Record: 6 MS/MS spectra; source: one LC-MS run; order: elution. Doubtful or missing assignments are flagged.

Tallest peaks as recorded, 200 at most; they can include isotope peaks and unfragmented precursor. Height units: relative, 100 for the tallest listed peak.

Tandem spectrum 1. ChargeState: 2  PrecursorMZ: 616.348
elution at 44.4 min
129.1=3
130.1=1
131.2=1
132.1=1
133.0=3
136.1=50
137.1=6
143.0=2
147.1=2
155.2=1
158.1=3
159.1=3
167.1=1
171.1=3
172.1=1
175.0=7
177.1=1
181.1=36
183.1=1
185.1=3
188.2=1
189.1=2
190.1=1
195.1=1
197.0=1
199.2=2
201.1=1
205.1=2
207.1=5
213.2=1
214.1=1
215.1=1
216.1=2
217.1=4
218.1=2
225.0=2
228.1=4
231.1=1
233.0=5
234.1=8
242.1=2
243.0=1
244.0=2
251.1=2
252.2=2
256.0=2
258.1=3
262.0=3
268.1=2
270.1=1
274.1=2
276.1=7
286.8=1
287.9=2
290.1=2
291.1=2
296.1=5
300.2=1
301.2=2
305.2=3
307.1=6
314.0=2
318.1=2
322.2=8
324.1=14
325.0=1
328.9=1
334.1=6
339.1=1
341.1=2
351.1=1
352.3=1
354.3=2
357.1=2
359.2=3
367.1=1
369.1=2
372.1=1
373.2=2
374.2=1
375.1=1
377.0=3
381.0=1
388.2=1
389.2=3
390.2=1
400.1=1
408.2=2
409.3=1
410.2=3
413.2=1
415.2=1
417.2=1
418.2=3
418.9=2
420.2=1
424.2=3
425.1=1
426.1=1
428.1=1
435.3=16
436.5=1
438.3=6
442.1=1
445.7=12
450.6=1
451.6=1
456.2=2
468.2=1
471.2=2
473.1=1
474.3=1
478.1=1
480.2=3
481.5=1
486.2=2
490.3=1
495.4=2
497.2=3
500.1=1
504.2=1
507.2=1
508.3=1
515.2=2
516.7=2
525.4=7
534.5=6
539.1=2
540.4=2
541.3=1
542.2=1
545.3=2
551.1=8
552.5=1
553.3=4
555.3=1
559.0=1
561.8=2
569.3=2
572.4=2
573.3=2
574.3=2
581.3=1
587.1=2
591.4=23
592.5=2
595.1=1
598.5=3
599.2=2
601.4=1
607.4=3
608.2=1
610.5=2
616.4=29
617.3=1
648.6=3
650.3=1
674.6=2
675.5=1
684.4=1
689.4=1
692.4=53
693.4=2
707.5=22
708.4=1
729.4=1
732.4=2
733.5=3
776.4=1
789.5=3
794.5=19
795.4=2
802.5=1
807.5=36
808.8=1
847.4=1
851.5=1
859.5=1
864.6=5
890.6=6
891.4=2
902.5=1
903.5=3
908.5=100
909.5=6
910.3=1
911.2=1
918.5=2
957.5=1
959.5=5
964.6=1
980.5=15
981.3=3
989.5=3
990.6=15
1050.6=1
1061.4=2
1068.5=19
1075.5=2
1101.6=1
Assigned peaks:
imm W: 159.1
y1+: 185.1
b2-H2O+: 234.1
b2+: 252.2
a3+: 410.2
b3+: 438.3
a4+: 497.2
b4+: 525.4
y6+: 707.5
y6+ isotope: 708.4
b7-NH3+: 789.5
y7+: 794.5
y7+ isotope: 795.4
y8+: 980.5
Best hit: DK[Label:13C(6)15N(2)]WSPALQIR[Label:13C(6)15N(4)]
Probability: 0.30
Lower-ranked matches: something unlisted (0.70)

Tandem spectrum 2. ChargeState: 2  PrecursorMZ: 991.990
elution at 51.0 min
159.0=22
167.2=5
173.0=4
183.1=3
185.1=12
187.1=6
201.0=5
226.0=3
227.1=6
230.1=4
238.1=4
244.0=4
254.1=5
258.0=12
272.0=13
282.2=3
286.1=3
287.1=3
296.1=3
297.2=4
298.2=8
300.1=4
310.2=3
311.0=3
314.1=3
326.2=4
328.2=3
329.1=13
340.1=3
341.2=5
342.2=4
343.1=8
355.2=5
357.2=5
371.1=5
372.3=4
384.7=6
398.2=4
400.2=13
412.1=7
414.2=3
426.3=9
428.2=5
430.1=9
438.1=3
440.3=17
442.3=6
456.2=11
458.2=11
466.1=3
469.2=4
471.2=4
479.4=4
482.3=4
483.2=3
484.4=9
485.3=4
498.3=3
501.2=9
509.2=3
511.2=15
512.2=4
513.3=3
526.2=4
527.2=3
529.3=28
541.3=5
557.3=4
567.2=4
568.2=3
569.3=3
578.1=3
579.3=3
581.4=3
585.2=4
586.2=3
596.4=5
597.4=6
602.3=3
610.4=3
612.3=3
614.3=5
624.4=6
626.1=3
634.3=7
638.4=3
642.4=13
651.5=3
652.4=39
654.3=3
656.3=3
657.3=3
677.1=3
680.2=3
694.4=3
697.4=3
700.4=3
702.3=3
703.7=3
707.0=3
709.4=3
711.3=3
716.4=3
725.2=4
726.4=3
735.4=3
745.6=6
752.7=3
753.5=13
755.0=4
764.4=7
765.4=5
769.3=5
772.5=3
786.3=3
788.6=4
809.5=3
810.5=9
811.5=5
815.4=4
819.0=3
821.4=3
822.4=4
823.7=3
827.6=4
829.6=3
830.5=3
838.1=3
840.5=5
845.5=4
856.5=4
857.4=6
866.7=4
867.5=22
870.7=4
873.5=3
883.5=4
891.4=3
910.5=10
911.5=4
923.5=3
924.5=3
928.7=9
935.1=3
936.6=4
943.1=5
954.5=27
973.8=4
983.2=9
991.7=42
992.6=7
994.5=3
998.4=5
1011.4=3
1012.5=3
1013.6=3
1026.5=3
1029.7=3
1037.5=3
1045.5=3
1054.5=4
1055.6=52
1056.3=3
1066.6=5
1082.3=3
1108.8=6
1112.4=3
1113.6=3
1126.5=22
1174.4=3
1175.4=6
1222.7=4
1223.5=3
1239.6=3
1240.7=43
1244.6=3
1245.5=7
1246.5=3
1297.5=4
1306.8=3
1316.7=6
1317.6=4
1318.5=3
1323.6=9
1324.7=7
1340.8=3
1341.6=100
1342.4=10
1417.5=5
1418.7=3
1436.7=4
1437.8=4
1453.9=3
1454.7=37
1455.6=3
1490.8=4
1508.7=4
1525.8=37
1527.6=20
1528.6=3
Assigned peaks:
imm W: 159.0
y1-H2O+: 167.2
b2-H2O+: 183.1
y1+: 185.1
b3-H2O+: 254.1
b3+: 272.0
y2+: 298.2
y3+: 426.3
a4+: 430.1
b4-H2O+: 440.3
b4+: 458.2
a5+: 501.2
b5-H2O+: 511.2
b5-H2O+ isotope: 512.2
b5+: 529.3
a6+: 614.3
b6-H2O+: 624.4
b6+: 642.4
y5+: 652.4
y6+: 753.5
y7+: 810.5
y7+ isotope: 811.5
b8+: 857.4
y8+: 867.5
b9-H2O+: 910.5
y9+: 954.5
precursor-H2O++: 983.2
y10-H2O+: 1037.5
y10+: 1055.6
y11+: 1126.5
y12+: 1240.7
y13+: 1341.6
y14+: 1454.7
y14+ isotope: 1455.6
y15+: 1525.8
Best hit: EAAWAITNATSGGTPEQIR[Label:13C(6)15N(4)]
Probability: 0.99
Modifications: a heavy SILAC label on R19 | Molecular formula: C78[13C]6H133N21[15N]4O30 | Intensity explained: 46% | Bonds covered: 15 of 18 | Order not shown by the fragments: E1-A3, P15-E16

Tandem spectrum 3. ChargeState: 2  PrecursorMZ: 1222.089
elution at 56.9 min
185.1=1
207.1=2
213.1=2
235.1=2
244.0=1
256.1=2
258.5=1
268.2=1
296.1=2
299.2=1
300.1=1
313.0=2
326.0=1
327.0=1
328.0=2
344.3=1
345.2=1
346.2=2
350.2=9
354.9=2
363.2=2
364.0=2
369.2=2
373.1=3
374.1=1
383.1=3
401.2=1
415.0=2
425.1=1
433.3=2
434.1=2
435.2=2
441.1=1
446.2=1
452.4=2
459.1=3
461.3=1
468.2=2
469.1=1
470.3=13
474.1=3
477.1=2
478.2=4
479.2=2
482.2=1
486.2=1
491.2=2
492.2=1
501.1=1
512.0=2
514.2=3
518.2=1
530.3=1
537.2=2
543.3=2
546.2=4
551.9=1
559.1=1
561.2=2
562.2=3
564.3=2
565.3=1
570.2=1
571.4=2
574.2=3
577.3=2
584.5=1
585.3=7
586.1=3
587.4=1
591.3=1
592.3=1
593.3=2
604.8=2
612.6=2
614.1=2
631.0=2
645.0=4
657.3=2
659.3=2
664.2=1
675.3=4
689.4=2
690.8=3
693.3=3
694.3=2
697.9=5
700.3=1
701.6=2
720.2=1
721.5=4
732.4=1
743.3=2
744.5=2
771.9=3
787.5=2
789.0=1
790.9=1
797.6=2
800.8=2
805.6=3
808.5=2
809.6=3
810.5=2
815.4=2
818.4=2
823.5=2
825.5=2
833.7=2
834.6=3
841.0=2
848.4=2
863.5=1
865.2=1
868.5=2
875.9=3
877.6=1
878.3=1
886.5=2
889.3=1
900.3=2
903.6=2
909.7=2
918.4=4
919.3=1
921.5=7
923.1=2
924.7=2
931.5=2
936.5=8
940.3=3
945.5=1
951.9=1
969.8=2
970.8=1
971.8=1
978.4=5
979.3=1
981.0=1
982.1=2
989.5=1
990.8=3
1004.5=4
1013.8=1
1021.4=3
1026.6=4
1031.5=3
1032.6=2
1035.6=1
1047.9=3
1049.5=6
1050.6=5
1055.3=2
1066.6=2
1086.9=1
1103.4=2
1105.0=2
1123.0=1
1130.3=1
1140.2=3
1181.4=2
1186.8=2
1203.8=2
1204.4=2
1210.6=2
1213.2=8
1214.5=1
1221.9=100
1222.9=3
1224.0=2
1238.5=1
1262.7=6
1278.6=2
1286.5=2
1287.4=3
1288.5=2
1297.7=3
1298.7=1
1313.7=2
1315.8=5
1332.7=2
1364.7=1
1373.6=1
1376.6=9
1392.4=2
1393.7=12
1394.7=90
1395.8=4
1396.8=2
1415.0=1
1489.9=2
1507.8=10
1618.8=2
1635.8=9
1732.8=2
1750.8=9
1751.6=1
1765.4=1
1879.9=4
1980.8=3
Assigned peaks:
a2+: 207.1
b3+: 350.2
a4+: 435.2
y4+: 470.3
b5-H2O+: 546.2
y5+: 585.3
y5+ isotope: 586.1
b6-H2O+: 675.3
b6+: 693.3
b6+ isotope: 694.3
y12++: 697.9
y6+: 721.5
b7+: 808.5
y14++: 818.4
y7+: 834.6
b8-H2O+: 918.4
b8-H2O+ isotope: 919.3
y8+: 921.5
b8+: 936.5
b9-H2O+: 1031.5
b9+: 1049.5
y9+: 1050.6
y10+: 1210.6
precursor-H2O++: 1213.2
y11+: 1297.7
y11+ isotope: 1298.7
b12-NH3+: 1376.6
b12+: 1393.7
y12+: 1394.7
y12+ isotope: 1395.8
y13+: 1507.8
y14-NH3+: 1618.8
y14+: 1635.8
y15+: 1750.8
y16+: 1879.9
Best hit: YADLTEDQLPSC[Carbamidomethyl]ESLK[Label:13C(6)15N(2)]DTIAR[Label:13C(6)15N(4)]
Probability: 0.99
Modifications: carbamidomethylation on C12, a heavy SILAC label on K16 and a heavy SILAC label on R21 | Molecular formula: C90[13C]12H165N21[15N]6O39S | Intensity explained: 39% | Bonds covered: 14 of 20 | Order not shown by the fragments: Y1-D3, L4-T5, T18-R21

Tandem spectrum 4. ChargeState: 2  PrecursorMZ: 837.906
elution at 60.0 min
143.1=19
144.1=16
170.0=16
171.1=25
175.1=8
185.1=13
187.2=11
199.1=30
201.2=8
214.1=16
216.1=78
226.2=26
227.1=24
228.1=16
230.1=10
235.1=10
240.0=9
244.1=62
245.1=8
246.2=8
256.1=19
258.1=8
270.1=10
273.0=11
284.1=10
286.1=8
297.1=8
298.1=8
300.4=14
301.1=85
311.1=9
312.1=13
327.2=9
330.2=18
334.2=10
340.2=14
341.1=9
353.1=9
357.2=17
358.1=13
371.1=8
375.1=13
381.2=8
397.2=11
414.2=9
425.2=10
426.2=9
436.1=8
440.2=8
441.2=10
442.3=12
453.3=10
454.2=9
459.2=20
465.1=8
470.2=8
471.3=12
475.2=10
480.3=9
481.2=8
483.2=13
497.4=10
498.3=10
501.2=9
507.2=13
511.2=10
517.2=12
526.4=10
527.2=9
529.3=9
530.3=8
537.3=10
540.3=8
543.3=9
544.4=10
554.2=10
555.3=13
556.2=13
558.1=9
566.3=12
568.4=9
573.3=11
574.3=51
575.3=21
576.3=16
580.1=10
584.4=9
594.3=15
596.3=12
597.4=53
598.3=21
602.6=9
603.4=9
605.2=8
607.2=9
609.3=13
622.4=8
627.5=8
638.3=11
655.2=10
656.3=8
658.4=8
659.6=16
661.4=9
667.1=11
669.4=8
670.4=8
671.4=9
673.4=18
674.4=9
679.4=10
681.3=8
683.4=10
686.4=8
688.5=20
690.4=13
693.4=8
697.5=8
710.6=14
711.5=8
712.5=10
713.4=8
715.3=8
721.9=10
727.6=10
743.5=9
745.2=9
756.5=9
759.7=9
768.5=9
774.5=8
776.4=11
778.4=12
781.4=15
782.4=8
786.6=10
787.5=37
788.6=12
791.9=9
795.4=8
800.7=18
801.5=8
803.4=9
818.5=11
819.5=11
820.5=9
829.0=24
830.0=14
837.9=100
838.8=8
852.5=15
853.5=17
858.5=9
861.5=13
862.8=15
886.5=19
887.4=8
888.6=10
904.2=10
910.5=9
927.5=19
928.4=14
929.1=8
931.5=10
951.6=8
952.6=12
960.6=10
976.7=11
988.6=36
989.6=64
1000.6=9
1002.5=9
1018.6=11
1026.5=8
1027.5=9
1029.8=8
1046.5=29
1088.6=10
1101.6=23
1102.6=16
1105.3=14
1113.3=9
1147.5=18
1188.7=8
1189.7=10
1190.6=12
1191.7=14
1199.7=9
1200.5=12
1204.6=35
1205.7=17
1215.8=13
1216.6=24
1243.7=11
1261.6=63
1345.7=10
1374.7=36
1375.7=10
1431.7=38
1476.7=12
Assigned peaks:
a1+: 216.1
y2-H2O+: 226.2
y2+ or b1+: 244.1
b2+: 301.1
y3-NH3+: 340.2
y3+: 357.2
b3+: 414.2
b4+: 471.3
y5+: 574.3
y5+ isotope: 575.3
y6+: 673.4
y6+ isotope: 674.4
y7+: 787.5
y7+ isotope: 788.6
precursor-H2O++: 829.0
y8+: 886.5
y8+ isotope: 887.4
b9+: 1002.5
y9+: 1046.5
b10+: 1101.6
b10+ isotope: 1102.6
y10+: 1147.5
y11+: 1204.6
y11+ isotope: 1205.7
y12+: 1261.6
y13+: 1374.7
y13+ isotope: 1375.7
y14+: 1431.7
Best hit: [Carbamidomethyl]-WGLGGTC[Carbamidomethyl]VNVGC[Carbamidomethyl]IPK
Probability: 0.65
Lower-ranked matches: something unlisted (0.35)

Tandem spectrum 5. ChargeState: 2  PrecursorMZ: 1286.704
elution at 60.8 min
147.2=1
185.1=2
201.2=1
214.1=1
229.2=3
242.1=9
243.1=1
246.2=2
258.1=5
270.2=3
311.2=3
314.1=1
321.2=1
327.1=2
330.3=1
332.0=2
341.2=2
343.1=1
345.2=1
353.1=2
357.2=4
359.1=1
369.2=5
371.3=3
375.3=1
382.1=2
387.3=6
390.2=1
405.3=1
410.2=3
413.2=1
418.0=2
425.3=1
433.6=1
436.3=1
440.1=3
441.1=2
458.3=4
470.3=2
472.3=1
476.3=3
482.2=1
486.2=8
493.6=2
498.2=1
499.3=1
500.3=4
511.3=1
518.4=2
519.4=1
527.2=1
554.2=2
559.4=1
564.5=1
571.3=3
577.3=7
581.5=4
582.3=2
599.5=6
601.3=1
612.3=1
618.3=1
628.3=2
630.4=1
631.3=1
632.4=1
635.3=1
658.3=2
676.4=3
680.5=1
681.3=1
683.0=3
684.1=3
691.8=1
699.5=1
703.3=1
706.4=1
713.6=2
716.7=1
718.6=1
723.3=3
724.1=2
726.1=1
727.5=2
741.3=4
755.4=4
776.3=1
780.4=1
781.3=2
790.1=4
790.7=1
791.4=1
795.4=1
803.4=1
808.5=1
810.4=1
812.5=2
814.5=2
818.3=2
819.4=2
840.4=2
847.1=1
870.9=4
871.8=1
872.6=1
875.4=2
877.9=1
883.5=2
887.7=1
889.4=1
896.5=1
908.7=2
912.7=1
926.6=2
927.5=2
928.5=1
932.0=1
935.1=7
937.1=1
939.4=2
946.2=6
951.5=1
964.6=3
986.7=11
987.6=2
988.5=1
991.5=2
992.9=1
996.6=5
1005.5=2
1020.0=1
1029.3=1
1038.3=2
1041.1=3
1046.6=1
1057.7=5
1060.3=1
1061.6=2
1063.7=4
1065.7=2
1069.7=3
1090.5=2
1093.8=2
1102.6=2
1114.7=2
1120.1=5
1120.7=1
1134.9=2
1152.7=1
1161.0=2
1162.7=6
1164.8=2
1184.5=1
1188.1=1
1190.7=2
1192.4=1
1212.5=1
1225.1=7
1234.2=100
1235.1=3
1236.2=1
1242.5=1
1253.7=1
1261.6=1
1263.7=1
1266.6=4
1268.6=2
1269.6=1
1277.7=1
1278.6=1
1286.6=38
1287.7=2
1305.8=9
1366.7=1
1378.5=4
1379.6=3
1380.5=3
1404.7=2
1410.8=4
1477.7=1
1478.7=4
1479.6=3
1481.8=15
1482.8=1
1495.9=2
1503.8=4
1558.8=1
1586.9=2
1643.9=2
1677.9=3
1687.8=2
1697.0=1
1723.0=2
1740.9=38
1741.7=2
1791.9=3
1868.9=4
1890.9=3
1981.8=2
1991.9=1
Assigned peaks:
b4-H2O+: 369.2
b4+: 387.3
y4+: 476.3
b5+: 486.2
y5+: 577.3
b6-H2O+: 581.5
b6+: 599.5
y6+: 676.4
b7+: 727.5
y9+: 986.7
y10+: 1057.7
b10+: 1069.7
y20++: 1093.8
y12+: 1305.8
Best hit: VETGVLKPGM[Carbamidomethyl]VVTFAPVNVTTEVK
Probability: 0.70
Lower-ranked matches: something unlisted (0.30)

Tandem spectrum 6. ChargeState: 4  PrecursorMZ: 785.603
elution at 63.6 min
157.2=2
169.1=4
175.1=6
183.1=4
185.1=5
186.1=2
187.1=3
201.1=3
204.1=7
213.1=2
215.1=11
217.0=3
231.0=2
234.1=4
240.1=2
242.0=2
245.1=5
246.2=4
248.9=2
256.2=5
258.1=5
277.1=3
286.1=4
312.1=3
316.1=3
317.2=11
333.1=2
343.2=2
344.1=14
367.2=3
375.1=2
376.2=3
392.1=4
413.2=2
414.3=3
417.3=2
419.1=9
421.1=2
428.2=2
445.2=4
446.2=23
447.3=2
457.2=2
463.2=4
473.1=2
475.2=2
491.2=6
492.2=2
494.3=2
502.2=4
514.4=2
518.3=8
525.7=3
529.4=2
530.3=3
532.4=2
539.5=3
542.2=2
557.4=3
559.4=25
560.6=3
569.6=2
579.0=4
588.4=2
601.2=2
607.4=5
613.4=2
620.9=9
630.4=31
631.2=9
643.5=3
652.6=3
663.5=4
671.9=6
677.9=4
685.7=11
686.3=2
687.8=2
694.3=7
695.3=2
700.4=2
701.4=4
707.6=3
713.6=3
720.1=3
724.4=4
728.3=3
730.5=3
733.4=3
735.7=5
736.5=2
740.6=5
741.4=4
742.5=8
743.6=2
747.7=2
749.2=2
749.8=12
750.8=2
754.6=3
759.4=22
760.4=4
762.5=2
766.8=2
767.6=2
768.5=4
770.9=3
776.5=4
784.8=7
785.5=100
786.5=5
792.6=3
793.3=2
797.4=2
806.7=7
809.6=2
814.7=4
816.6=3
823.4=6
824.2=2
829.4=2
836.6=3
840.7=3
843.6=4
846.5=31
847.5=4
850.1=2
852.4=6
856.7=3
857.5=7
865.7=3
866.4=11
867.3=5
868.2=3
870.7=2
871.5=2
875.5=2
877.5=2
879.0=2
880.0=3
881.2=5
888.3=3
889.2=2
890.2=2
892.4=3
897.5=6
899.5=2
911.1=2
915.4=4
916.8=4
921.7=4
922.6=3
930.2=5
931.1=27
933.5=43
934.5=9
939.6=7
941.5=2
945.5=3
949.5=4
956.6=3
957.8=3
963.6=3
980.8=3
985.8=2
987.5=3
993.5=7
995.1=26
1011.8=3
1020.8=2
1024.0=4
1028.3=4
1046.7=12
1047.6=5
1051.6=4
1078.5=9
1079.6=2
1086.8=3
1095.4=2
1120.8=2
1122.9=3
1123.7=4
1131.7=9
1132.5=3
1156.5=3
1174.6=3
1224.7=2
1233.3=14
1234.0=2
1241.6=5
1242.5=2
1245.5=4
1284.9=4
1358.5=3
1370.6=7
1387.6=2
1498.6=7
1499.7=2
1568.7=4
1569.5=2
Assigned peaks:
y1+: 175.1
a2+: 187.1
b2+: 215.1
y2+: 246.2
a3+: 316.1
y3+: 317.2
b3+: 344.1
y4+: 446.2
y4+ isotope: 447.3
b4+: 491.2
b4+ isotope: 492.2
y5+: 559.4
y6+: 630.4
y6+ isotope: 631.2
b11++: 671.9
b6+: 701.4
y7+: 759.4
y7+ isotope: 760.4
y8+: 846.5
y8+ isotope: 847.5
y9-H2O+: 915.4
y9+: 933.5
y9+ isotope: 934.5
y10+: 1046.7
y11+: 1174.6
Best hit: VDEFPLC[Carbamidomethyl]GH[Carbamidomethyl]MVSDEYEQLSSEALEAAR
Probability: 0.40
Lower-ranked matches: VDEFPLC[Carbamidomethyl]GHM[Carbamidomethyl]VSDEYEQLSSEALEAAR (0.20); something unlisted (0.40)
The fragments leave the site open.

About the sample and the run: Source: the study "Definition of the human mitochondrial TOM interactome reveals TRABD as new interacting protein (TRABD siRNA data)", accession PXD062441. Species of origin: Homo sapiens. Sample details: strain: HEK293 Flp-In T-REx; material: whole cell lysate; medium: SILAC DMEM high glucose with 10% dialyzed FBS; time: 72 h after siRNA transfection; silac mix: TRABD siRNA versus non-targeting siRNA. Peptides were generated by digestion with trypsin. The mass spectrometer used was Orbitrap Ascend, with HCD as the fragmentation method. The fragment scans are low resolution (about ±0.5 m/z).